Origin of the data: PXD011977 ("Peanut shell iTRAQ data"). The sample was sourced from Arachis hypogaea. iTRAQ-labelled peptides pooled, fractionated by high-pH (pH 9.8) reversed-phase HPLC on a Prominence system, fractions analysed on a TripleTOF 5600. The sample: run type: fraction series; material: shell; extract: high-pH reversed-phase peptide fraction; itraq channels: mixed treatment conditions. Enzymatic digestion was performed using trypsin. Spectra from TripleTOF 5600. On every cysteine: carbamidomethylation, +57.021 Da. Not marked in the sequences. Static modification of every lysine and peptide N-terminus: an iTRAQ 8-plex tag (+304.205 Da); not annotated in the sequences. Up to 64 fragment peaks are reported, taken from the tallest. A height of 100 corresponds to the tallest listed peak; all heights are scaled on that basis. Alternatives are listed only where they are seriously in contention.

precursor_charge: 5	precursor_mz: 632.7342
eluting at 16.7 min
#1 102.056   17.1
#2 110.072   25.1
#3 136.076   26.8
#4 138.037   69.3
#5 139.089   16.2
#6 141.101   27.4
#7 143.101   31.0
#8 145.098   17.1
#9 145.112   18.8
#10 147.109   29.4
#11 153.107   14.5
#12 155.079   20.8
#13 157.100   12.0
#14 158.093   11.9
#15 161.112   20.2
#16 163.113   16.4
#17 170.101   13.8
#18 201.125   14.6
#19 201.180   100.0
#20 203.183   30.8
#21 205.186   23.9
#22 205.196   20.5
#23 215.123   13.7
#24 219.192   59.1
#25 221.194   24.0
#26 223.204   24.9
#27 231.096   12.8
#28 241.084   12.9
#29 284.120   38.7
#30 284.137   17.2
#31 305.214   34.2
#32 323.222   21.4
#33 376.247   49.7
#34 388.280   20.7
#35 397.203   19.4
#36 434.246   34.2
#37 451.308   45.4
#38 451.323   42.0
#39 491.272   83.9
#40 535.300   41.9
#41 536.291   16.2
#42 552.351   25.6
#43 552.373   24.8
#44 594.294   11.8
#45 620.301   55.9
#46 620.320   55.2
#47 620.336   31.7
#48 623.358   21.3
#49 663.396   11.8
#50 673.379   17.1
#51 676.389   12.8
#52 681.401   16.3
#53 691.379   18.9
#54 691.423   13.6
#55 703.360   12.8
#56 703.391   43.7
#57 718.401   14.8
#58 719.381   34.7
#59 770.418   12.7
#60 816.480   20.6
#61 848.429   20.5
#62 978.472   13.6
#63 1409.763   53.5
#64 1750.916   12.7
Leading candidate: ADEVEEKPGELSQVEETETK
P(correct): 0.90
Other contenders: nothing close
Mods: only the fixed ones
Theoretical neutral mass: 3158.6599 Da
Error: -8.0 ppm
Backbone bonds with an ion: 9 of 19
From protein: Uncharacterized protein (Ahy_A09g045038, A0A445BLD8)
Organism: Arachis hypogaea
Peaks accounted for: tag ion = 305.214 | b1 = 376.247 | PGEL internal = 397.203 | y1 = 451.323 | b2 = 491.272 | y2 = 552.373 | b3 = 620.320 | y3-18 = 663.396 | y3 = 681.401 | b4 = 719.381 | b5 = 848.429 | b7 = 1409.763 | y13 = 1750.916